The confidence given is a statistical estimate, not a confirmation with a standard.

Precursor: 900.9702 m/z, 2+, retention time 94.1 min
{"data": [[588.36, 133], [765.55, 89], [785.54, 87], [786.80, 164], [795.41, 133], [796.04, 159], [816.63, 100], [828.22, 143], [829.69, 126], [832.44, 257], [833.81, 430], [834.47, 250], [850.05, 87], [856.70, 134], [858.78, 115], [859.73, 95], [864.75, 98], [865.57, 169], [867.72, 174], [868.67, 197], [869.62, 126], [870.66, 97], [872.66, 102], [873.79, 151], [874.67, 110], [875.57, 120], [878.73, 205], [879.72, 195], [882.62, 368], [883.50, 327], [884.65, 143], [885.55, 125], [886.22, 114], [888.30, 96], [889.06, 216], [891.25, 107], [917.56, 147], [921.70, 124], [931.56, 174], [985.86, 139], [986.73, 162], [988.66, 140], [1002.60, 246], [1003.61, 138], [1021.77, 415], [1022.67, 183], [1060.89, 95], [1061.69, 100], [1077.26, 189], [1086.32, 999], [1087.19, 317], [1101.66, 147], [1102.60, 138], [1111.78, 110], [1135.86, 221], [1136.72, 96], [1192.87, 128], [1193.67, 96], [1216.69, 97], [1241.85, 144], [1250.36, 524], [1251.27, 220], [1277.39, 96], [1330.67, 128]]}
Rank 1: EVLENNNATDIQIISK [0.90]
Elemental formula: C76H129N21O29; Theoretical neutral mass: 1799.9265 Da; Mass error: -0.4 ppm; Explained intensity: 8%; Backbone bonds with an ion: 6 of 15; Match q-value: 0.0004; Protein match: Pyruvate kinase (pyk, Q180P2); Taxon: Clostridioides difficile
Peak annotations: 588.36: y5, 795.41: b7-H2O, 816.63: y7, 917.56: y8, 988.66: y9, 1216.69: y11, 1330.67: y12

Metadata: Biological source: Clostridioides difficile 630. Sample conditions: strain: 630Δerm; material: cells; extract: cytosolic protein fraction; medium: brain heart infusion (BHI) complex medium; time: early stationary phase; internal standard: 15N-labelled cells grown on 15N-CDCM. Proteins were digested with trypsin. Instrument used: LTQ Orbitrap Velos. Fragmentation used: CID. Fragment tolerance: 0.5 m/z.